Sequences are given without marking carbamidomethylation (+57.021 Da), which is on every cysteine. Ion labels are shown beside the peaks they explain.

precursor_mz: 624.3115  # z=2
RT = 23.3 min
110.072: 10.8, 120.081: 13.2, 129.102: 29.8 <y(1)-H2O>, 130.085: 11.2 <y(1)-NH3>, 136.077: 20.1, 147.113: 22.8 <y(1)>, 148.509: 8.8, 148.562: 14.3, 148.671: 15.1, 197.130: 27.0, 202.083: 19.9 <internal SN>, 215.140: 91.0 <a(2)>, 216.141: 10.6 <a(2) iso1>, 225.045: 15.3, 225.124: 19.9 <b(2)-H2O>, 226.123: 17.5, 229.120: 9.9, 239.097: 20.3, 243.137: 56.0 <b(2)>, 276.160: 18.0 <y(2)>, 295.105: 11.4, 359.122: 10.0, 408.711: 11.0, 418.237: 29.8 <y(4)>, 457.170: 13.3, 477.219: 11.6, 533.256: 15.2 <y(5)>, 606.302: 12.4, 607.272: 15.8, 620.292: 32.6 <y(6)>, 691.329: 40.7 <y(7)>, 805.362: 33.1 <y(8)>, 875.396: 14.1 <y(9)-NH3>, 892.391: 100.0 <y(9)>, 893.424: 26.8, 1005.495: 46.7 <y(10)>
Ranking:
1. ELISNASDAAEK, probability 99%
Modifications: none
Theoretical neutral mass: 1246.6041 Da
Mass error: +3.5 ppm
Backbone bonds with an ion: 9 of 11
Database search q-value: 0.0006
Observed mass: 1246.608 Da

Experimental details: The sample: organism: Paraescarpia echinospica with endosymbiont; material: trophosome; setting: deep-sea cold seep. Proteins were cut into peptides with trypsin. Recorded on LTQ Orbitrap.